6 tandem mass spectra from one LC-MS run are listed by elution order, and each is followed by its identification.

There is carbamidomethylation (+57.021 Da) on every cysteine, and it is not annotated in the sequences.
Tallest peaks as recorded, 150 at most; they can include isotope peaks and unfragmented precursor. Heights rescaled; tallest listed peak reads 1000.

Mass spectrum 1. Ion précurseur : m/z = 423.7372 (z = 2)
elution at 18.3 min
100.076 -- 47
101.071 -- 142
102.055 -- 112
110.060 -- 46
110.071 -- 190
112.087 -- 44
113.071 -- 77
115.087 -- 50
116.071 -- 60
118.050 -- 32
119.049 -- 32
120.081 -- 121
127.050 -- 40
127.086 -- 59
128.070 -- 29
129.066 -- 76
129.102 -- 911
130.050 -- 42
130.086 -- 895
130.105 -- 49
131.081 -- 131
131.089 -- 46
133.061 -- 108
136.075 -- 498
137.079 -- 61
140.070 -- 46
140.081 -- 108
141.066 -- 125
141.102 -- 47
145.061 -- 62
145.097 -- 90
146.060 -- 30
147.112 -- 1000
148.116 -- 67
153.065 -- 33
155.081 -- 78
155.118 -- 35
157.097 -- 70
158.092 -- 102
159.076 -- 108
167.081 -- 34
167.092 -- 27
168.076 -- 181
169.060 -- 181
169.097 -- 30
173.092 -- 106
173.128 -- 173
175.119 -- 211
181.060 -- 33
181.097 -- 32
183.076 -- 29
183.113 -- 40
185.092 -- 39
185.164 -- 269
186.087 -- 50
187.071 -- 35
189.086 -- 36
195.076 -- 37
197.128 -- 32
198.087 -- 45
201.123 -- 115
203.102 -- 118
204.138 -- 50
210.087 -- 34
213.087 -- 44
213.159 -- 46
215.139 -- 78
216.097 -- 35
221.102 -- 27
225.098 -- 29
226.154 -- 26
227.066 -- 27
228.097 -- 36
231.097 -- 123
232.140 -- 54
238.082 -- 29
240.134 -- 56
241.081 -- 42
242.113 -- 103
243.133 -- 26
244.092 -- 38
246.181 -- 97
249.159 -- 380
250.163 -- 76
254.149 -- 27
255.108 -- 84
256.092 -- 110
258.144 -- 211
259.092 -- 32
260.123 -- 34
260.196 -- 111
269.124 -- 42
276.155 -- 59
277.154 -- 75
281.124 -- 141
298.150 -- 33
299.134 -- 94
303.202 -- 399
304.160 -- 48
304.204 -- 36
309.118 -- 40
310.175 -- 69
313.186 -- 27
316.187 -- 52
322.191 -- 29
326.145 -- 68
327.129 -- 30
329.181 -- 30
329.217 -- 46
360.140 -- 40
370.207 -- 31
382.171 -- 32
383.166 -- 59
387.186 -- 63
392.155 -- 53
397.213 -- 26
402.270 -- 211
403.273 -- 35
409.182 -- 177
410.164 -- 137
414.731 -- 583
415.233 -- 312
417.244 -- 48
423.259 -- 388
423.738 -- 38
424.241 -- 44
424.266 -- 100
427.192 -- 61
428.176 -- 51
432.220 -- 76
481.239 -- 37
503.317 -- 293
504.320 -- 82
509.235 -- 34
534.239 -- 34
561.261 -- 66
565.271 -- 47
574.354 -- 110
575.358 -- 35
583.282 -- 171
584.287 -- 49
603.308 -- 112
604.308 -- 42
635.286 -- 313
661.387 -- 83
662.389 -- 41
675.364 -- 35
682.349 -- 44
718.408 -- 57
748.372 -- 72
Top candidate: QGSATVGVK
Probability: 0.99
Error: -1.0 ppm
Matched intensity: 47%
Cleavages seen: 8 of 8
Species: Brugia malayi
Fragment ions:
101.071 a(1)+
129.102 y(1)-H2O+
130.086 y(1)-NH3+
130.105 y(1)-H2O+ isotope
131.089 y(1)-NH3+ isotope
147.112 y(1)+
148.116 y(1)+ isotope
158.092 a(2)+
168.076 b(2)-H2O+
169.060 b(2)-NH3+
186.087 b(2)+
198.087 internal GSA-H2O
216.097 internal GSA
240.134 internal TVG-H2O
242.113 internal SAT-H2O
246.181 y(2)+
255.108 b(3)-H2O+
256.092 b(3)-NH3+
258.144 internal TVG
260.123 internal SAT
303.202 y(3)+
304.204 y(3)+ isotope
322.191 y(7)-H2O++
326.145 b(4)-H2O+
327.129 b(4)-NH3+
329.181 internal ATVG
402.270 y(4)+
403.273 y(4)+ isotope
414.731 prec-H2O++
415.233 prec-H2O++ isotope
423.738 prec++
427.192 b(5)-H2O+
428.176 b(5)-NH3+
503.317 y(5)+
504.320 y(5)+ isotope
574.354 y(6)+
575.358 y(6)+ isotope
583.282 b(7)-H2O+
584.287 b(7)-H2O+ isotope
661.387 y(7)+
662.389 y(7)+ isotope
682.349 b(8)-H2O+
718.408 y(8)+

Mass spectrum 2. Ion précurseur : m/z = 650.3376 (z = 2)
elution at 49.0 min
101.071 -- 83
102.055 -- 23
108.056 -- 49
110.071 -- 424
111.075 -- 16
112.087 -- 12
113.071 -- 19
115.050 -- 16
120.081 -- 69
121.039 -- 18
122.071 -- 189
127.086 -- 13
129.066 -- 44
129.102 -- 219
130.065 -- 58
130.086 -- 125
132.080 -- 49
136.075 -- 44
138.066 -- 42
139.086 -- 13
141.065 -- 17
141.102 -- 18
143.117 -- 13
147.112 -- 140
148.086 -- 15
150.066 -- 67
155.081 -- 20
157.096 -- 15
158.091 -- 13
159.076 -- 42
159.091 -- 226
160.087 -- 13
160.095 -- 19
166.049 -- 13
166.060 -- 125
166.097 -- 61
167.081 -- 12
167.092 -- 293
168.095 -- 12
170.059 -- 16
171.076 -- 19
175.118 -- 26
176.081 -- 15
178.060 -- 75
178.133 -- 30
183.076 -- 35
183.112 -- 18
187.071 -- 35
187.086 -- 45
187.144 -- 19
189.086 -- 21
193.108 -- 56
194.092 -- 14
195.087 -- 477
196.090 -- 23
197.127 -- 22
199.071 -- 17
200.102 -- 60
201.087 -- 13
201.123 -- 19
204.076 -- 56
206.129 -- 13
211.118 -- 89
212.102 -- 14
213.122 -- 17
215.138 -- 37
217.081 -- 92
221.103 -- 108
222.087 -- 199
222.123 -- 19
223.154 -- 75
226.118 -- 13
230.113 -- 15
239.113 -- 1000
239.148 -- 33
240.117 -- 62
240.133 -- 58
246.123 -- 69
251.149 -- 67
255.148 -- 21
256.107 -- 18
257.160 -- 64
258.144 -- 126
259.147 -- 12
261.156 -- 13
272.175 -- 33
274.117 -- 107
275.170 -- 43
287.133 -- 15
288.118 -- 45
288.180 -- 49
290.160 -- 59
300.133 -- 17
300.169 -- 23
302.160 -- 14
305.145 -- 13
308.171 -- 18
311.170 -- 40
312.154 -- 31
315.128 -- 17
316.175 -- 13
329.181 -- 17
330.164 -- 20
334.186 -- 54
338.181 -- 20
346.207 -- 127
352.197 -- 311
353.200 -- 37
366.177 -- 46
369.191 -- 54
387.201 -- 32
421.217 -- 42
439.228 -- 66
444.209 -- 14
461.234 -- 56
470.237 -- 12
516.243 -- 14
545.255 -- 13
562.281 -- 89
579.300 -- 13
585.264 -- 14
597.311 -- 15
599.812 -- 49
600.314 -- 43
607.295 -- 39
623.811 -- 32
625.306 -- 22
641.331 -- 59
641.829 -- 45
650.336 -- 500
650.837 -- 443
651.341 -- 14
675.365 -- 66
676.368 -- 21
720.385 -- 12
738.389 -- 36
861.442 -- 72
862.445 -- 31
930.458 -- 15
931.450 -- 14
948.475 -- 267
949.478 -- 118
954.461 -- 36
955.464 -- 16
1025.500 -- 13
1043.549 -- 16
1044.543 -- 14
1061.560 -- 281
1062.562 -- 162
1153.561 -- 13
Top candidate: THLSWLTDAQK
Probability: 0.99
Error: -1.0 ppm
Matched intensity: 70%
Cleavages seen: 10 of 10
Fragment ions:
101.071 immonium Q
110.071 immonium H
111.075 immonium H isotope
129.102 y(1)-H2O+
130.086 y(1)-NH3+
147.112 y(1)+
159.076 internal DA-CO
159.091 immonium W
160.095 immonium W isotope
183.112 internal LS-H2O
187.071 internal DA
187.144 internal LT-CO
189.086 internal TD-CO
197.127 internal LT-H2O
199.071 internal TD-H2O
200.102 internal AQ
201.123 internal LS
211.118 a(2)+
215.138 internal LT
217.081 internal TD
221.103 b(2)-H2O+
223.154 internal HL-CO
239.113 b(2)+
240.117 b(2)+ isotope
246.123 internal SW-CO
251.149 internal HL
256.107 internal SW-H2O
257.160 y(2)-H2O+
258.144 y(2)-NH3+
259.147 y(2)-NH3+ isotope
272.175 internal WL-CO
274.117 internal SW
275.170 y(2)+
288.118 internal TDA
300.169 internal WL
312.154 internal LTD-H2O
315.128 internal DAQ
329.181 y(3)-NH3+
330.164 internal LTD
334.186 b(3)-H2O+
338.181 internal HLS
346.207 y(3)+
352.197 b(3)+
353.200 b(3)+ isotope
369.191 internal LSW-H2O
387.201 internal LSW
421.217 b(4)-H2O+
439.228 b(4)+
444.209 y(4)-NH3+
461.234 y(4)+
516.243 internal WLTD
545.255 y(5)-NH3+
562.281 y(5)+
597.311 a(5)+
599.812 y(10)++
600.314 y(10)++ isotope
607.295 b(5)-H2O+
625.306 b(5)+
641.331 prec-H2O++
641.829 prec-H2O++ isotope
650.336 prec++
650.837 prec++ isotope
651.341 prec++ 2nd isotope
675.365 y(6)+
676.368 y(6)+ isotope
720.385 b(6)-H2O+
738.389 b(6)+
861.442 y(7)+
862.445 y(7)+ isotope
930.458 y(8)-H2O+
931.450 y(8)-NH3+
948.475 y(8)+
949.478 y(8)+ isotope
954.461 b(8)+
955.464 b(8)+ isotope
1025.500 b(9)+
1043.549 y(9)-H2O+
1061.560 y(9)+
1062.562 y(9)+ isotope
1153.561 b(10)+

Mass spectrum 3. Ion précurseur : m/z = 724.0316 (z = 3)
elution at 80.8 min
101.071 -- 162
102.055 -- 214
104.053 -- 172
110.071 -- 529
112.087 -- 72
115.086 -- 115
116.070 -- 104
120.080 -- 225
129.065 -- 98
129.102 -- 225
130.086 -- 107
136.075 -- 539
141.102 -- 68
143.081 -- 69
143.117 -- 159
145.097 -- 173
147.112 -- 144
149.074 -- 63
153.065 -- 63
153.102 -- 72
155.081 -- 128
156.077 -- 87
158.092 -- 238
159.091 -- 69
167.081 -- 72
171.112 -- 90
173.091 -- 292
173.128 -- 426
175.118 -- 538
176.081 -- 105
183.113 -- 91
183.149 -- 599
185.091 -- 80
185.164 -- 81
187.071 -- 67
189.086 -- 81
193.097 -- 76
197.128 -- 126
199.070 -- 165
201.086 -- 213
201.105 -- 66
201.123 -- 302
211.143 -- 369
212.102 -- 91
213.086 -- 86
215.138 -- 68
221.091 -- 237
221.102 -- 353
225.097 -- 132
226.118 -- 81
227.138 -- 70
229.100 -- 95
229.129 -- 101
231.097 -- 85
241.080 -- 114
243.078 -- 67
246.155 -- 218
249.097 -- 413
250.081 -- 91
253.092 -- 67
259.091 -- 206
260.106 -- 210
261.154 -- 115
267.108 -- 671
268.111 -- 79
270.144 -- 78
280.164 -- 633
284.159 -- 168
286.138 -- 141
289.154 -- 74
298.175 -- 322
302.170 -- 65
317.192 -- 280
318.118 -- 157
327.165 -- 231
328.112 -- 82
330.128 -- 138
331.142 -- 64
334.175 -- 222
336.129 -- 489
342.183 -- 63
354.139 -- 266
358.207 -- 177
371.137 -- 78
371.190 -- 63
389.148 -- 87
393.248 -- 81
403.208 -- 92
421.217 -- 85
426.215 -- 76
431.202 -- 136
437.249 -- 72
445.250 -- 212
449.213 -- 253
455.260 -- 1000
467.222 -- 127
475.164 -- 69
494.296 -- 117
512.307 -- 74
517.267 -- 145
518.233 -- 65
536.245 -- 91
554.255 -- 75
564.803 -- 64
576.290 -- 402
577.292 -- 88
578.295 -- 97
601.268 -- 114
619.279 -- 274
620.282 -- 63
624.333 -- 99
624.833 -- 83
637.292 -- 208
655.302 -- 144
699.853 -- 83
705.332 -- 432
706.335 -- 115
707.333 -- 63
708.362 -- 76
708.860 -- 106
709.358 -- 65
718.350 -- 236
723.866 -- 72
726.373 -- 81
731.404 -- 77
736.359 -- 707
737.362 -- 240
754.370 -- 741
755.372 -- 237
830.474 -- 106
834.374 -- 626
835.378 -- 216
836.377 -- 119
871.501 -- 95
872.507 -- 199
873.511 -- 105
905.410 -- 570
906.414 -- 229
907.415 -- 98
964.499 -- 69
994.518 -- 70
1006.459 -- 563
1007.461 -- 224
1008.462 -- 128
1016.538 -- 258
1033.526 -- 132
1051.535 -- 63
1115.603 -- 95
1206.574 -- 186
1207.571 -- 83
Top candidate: EHSLSTVPLSLTAEEMQAAR
Probability: 0.99
Error: -0.3 ppm
Matched intensity: 67%
Cleavages seen: 18 of 19
Fragment ions:
101.071 immonium Q
102.055 a(1)+
104.053 immonium M
110.071 immonium H
112.087 immonium R-NH3
115.086 internal AA-CO
143.081 internal AA
145.097 internal TA-CO
155.081 internal TA-H2O
158.092 y(1)-NH3+
173.091 internal TA
173.128 internal SL-CO
175.118 y(1)+
183.113 internal SL-H2O
183.149 internal PL-CO
189.086 internal ST
197.128 internal VP
201.086 internal AE
201.123 internal SL
211.143 internal PL
215.138 internal LT
225.097 internal HS
229.129 y(2)-NH3+
231.097 internal EE-CO
241.080 internal EE-H2O
246.155 y(2)+
249.097 b(2)-H2O+
259.091 internal EE
260.106 internal MQ
267.108 b(2)+
268.111 b(2)+ isotope
280.164 internal TVP-H2O
284.159 internal LST-H2O
298.175 internal TVP
302.170 internal LST
317.192 y(3)+
330.128 internal AEE
331.142 internal MQA
336.129 b(3)-H2O+
354.139 b(3)+
371.137 internal EMQ-H2O
389.148 internal EMQ
426.215 b(8)++
445.250 y(4)+
449.213 b(4)-H2O+
467.222 b(4)+
512.307 internal PLSLT
517.267 b(10)-H2O++
536.245 b(5)-H2O+
554.255 b(5)+
576.290 y(5)+
577.292 y(5)+ isotope
624.333 b(12)-H2O++
624.833 b(12)-H2O++ isotope
637.292 b(6)-H2O+
655.302 b(6)+
699.853 y(13)-H2O++
705.332 y(6)+
706.335 y(6)+ isotope
707.333 y(6)+ 2nd isotope
708.860 y(13)++
709.358 y(13)++ isotope
718.350 prec-NH3+++
726.373 a(7)+
736.359 b(7)-H2O+
737.362 b(7)-H2O+ isotope
754.370 b(7)+
755.372 b(7)+ isotope
834.374 y(7)+
835.378 y(7)+ isotope
836.377 y(7)+ 2nd isotope
905.410 y(8)+
906.414 y(8)+ isotope
907.415 y(8)+ 2nd isotope
964.499 b(9)+
1006.459 y(9)+
1007.461 y(9)+ isotope
1008.462 y(9)+ 2nd isotope
1033.526 b(10)-H2O+
1051.535 b(10)+
1206.574 y(11)+
1207.571 y(11)+ isotope
Likely interfering peptide: YGLVDAVYLPPNK (2+), giving y(1)+ 147.112, b(2)+ 221.091, y(2)+ 261.154, b(3)+ 334.175, y(3)+ 358.207, y(4)+ 455.260, y(6)+ 731.404, y(7)+ 830.474, b(9)+ 994.518, y(9)+ 1016.538, y(10)+ 1115.603

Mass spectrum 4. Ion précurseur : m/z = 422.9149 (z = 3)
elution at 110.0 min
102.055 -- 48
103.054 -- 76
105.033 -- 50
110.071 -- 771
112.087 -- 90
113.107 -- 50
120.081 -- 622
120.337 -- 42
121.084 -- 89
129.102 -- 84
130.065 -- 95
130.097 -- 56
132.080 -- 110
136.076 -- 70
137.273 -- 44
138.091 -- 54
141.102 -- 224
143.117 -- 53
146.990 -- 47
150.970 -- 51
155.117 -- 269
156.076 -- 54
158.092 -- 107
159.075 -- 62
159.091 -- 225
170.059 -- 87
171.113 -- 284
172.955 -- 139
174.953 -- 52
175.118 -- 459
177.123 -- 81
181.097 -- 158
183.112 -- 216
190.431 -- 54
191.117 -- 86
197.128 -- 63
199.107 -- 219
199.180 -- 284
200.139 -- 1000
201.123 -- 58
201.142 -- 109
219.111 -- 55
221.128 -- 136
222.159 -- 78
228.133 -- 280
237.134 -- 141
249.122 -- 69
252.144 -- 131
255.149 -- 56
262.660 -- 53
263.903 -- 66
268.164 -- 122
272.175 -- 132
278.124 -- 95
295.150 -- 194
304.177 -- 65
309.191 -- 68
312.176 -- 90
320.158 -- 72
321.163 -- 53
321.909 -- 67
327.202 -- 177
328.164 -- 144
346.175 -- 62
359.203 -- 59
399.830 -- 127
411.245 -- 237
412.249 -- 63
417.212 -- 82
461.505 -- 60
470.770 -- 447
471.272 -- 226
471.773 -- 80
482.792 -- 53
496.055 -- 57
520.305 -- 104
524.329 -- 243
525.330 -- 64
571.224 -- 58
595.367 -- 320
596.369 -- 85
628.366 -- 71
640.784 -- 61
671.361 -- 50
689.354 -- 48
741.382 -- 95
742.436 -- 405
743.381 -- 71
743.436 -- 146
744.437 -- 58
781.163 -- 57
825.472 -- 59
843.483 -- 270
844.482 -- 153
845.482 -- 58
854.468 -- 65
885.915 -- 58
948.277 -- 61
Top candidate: NLVPTFALVHR
Probability: 0.99
Error: -1.2 ppm
Matched intensity: 65%
Cleavages seen: 9 of 10
Species: Brugia malayi
Fragment ions:
110.071 immonium H
112.087 immonium R-NH3
120.081 immonium F
121.084 immonium F isotope
158.092 y(1)-NH3+
171.113 internal PT-CO
175.118 y(1)+
181.097 internal PT-H2O
191.117 internal FA-CO
197.128 internal VP
199.107 internal PT
200.139 a(2)+
201.142 a(2)+ isotope
219.111 internal FA
221.128 internal TF-CO
228.133 b(2)+
237.134 internal VH
249.122 internal TF
295.150 y(2)-NH3+
309.191 b(3)-H2O+
312.176 y(2)+
320.158 internal TFA
327.202 b(3)+
328.164 internal PTF-H2O
346.175 internal PTF
411.245 y(3)+
412.249 y(3)+ isotope
417.212 internal PTFA
470.770 y(8)++
471.272 y(8)++ isotope
471.773 y(8)++ 2nd isotope
520.305 y(9)++
524.329 y(4)+
525.330 y(4)+ isotope
595.367 y(5)+
596.369 y(5)+ isotope
742.436 y(6)+
743.436 y(6)+ isotope
744.437 y(6)+ 2nd isotope
825.472 y(7)-H2O+
843.483 y(7)+
844.482 y(7)+ isotope
845.482 y(7)+ 2nd isotope

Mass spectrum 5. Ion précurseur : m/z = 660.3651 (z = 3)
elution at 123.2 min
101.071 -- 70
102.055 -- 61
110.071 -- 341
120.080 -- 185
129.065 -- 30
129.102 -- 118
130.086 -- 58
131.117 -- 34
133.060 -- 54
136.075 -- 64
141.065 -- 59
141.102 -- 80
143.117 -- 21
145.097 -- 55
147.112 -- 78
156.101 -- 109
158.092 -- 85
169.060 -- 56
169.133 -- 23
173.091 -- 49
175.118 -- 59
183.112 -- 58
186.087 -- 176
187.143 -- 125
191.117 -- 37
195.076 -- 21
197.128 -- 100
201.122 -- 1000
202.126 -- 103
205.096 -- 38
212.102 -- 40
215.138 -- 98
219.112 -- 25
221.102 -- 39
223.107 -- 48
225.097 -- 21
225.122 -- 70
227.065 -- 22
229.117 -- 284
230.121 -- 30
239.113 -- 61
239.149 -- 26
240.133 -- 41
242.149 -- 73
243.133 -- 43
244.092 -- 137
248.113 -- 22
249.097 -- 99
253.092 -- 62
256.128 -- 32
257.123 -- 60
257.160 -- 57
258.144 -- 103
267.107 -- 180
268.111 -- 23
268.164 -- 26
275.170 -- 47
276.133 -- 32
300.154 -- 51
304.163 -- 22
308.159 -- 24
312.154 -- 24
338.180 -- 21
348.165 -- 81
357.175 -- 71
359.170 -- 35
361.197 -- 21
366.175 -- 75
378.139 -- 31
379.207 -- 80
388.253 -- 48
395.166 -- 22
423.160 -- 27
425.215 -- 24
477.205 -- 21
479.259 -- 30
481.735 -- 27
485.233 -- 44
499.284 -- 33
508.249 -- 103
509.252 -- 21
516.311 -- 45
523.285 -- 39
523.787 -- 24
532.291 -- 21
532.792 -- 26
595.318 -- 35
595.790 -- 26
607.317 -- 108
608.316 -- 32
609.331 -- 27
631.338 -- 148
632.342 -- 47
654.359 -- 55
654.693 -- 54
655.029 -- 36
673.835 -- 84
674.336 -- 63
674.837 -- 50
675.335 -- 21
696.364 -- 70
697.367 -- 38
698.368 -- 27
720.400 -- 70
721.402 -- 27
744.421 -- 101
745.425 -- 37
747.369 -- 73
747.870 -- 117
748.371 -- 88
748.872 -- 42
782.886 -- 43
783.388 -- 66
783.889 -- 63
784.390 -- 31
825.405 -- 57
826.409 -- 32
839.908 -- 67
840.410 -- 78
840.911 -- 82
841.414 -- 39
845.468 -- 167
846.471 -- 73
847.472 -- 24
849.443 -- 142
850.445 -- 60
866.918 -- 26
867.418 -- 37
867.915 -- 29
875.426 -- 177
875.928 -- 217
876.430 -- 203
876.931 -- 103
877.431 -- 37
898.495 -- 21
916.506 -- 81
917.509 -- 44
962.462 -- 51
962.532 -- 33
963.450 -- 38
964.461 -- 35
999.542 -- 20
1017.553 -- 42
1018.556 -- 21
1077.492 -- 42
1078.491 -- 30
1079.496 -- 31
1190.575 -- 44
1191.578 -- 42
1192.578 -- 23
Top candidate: LQHEVIELTATIDQLQK
Probability: 0.99
Error: -0.0 ppm
Matched intensity: 33%
Cleavages seen: 15 of 16
Species: Brugia malayi
Fragment ions:
101.071 immonium Q
102.055 immonium E
110.071 immonium H
129.102 y(1)-H2O+
130.086 y(1)-NH3+
147.112 y(1)+
225.122 b(2)-NH3+
242.149 b(2)+
257.160 y(2)-H2O+
258.144 y(2)-NH3+
275.170 y(2)+
304.163 b(5)++
348.165 internal HEV-H2O
357.175 internal IDQ
361.197 b(3)-H2O+
366.175 internal HEV
379.207 b(3)+
388.253 y(3)+
395.166 internal QHE
479.259 internal HEVI
499.284 y(4)-NH3+
508.249 b(4)+
509.252 b(4)+ isotope
516.311 y(4)+
523.285 b(9)-H2O++
523.787 b(9)-H2O++ isotope
532.291 b(9)++
532.792 b(9)++ isotope
607.317 b(5)+
608.316 b(5)+ isotope
609.331 b(11)-H2O++
631.338 y(5)+
632.342 y(5)+ isotope
654.359 prec-H2O+++
654.693 prec-H2O+++ isotope
655.029 prec-H2O+++ 2nd isotope
720.400 b(6)+
721.402 b(6)+ isotope
744.421 y(6)+
745.425 y(6)+ isotope
845.468 y(7)+
846.471 y(7)+ isotope
847.472 y(7)+ 2nd isotope
849.443 b(7)+
850.445 b(7)+ isotope
898.495 y(8)-H2O+
916.506 y(8)+
917.509 y(8)+ isotope
962.532 b(8)+
999.542 y(9)-H2O+
1017.553 y(9)+
1018.556 y(9)+ isotope
Likely interfering peptide: DIANAFGVLDHETGISYR (3+), giving y(1)+ 175.118, b(2)+ 229.117, b(3)+ 300.154, y(2)+ 338.180, y(3)+ 425.215, b(5)+ 485.233, y(5)+ 595.318, y(6)+ 696.364, y(7)+ 825.405, y(8)+ 962.462, y(9)+ 1077.492, y(10)+ 1190.575

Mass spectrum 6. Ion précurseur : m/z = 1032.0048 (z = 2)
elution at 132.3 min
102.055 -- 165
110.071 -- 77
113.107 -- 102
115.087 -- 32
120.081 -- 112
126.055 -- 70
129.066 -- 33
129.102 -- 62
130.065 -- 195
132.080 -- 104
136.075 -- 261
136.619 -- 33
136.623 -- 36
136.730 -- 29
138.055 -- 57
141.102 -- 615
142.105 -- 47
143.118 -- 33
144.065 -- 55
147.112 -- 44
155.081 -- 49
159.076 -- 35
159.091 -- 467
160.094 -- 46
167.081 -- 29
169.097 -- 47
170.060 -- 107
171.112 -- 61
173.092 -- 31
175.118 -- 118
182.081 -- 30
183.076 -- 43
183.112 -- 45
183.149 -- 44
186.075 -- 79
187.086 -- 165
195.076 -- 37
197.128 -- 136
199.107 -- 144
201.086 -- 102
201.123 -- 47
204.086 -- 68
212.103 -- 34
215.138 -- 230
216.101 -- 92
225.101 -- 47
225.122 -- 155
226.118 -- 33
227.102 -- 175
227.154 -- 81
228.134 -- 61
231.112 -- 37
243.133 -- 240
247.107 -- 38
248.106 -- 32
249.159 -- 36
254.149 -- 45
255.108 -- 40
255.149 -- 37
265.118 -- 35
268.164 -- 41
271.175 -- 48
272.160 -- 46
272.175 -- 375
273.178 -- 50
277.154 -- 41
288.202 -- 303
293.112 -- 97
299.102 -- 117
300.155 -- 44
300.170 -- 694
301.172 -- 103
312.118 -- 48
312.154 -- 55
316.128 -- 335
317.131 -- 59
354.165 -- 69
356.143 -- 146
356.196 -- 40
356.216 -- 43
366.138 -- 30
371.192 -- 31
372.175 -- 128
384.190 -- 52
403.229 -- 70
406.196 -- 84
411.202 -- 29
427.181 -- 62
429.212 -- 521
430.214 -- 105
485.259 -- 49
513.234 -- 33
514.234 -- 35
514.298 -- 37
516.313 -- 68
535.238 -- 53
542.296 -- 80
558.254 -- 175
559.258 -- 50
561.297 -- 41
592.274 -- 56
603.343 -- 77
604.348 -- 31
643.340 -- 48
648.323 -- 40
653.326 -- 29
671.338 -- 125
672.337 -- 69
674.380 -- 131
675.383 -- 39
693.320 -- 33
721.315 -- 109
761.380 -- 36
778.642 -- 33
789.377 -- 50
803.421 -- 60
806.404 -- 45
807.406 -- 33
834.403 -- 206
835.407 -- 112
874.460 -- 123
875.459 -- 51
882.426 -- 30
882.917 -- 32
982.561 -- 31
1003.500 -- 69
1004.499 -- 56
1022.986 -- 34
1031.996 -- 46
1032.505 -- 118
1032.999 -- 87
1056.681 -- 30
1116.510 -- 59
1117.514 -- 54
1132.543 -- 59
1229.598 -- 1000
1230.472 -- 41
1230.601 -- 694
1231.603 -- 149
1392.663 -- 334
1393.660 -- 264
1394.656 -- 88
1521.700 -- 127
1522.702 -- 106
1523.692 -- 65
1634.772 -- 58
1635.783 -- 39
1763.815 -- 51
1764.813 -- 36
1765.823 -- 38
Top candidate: IWELEYPEEAEASLDRL
Probability: 0.99
Error: +2.7 ppm
Matched intensity: 69%
Cleavages seen: 14 of 16
Species: Brugia malayi
Fragment ions:
102.055 immonium E
136.075 immonium Y
159.076 internal AS
159.091 immonium W
160.094 immonium W isotope
173.092 internal EA-CO
183.076 internal EA-H2O
183.112 internal SL-H2O
199.107 internal PE-CO
201.086 internal EA
201.123 internal SL
215.138 internal EL-CO
225.122 internal EL-H2O
227.102 internal PE
243.133 internal EL
254.149 internal ASL-H2O
265.118 internal EY-CO
271.175 y(2)-NH3+
272.160 internal ASL
272.175 a(2)+
273.178 a(2)+ isotope
288.202 y(2)+
293.112 internal EY
300.170 b(2)+
301.172 b(2)+ isotope
316.128 internal WE
317.131 internal WE isotope
354.165 internal ELE-H2O
356.143 internal PEE
372.175 internal ELE
403.229 y(3)+
406.196 internal LEY
411.202 b(3)-H2O+
427.181 internal PEEA
429.212 b(3)+
430.214 b(3)+ isotope
514.298 a(4)+
516.313 y(4)+
535.238 internal ELEY
542.296 b(4)+
558.254 internal WELE
559.258 internal WELE isotope
603.343 y(5)+
604.348 y(5)+ isotope
643.340 a(5)+
653.326 b(5)-H2O+
671.338 b(5)+
672.337 b(5)+ isotope
674.380 y(6)+
675.383 y(6)+ isotope
803.421 y(7)+
806.404 a(6)+
807.406 a(6)+ isotope
834.403 b(6)+
835.407 b(6)+ isotope
874.460 y(8)+
875.459 y(8)+ isotope
882.426 y(15)++
1003.500 y(9)+
1004.499 y(9)+ isotope
1022.986 prec-H2O++
1031.996 prec++
1132.543 y(10)+
1229.598 y(11)+
1230.601 y(11)+ isotope
1231.603 y(11)+ 2nd isotope
1392.663 y(12)+
1393.660 y(12)+ isotope
1394.656 y(12)+ 2nd isotope
1521.700 y(13)+
1522.702 y(13)+ isotope
1523.692 y(13)+ 2nd isotope
1634.772 y(14)+
1635.783 y(14)+ isotope
1763.815 y(15)+
1764.813 y(15)+ isotope
1765.823 y(15)+ 2nd isotope

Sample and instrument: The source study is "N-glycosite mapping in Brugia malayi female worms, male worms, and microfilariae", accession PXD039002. The sample originates from Brugia malayi. Sample details: material: microfilariae; time: microfilariae; treatment: PNGase F deglycosylation in 18O water; extract: total tryptic peptides (no enrichment). The protease here was trypsin. The spectra come from Q Exactive, and fragmentation was by HCD.